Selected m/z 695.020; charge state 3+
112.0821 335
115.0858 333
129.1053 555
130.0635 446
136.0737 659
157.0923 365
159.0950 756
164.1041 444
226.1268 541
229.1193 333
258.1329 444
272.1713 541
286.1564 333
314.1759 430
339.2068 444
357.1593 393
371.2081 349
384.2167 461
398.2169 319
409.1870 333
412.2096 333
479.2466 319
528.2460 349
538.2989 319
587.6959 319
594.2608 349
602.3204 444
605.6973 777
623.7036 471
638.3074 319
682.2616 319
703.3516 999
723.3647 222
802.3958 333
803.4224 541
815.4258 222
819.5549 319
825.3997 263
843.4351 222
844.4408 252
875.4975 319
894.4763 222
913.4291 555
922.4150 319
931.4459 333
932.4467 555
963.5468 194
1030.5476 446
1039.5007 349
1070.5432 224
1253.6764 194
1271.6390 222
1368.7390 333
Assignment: DGIWAATPQIVEVTNESPR
Conf.: 90%
Molecular formula: C91H143N25O31 | Theoretical neutral mass: 2082.0382 Da | Cleavages seen: 5 of 18 | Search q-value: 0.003 | Protein: Methionine--tRNA ligase (metG, Q8NRZ4) | Taxon: Corynebacterium glutamicum | Residues the ladder does not order: D1-T7, Q9-V11, V13-S17, P18-R19
Matched peaks: y2 (272.17), y7 (802.40), y8 (931.45), y11 (1271.64), y12 (1368.74), y8-H2O (913.43)

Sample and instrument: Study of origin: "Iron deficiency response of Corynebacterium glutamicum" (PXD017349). The analysed material came from Corynebacterium glutamicum ATCC 13032. Conditions of this sample: strain: ATCC 13032; genotype: wild type; material: cells; medium: glucose minimal medium; time: late exponential phase; treatment: regular iron; dose: 36 µM iron. The peptides result from digestion with trypsin. Which instrument? TripleTOF 6600.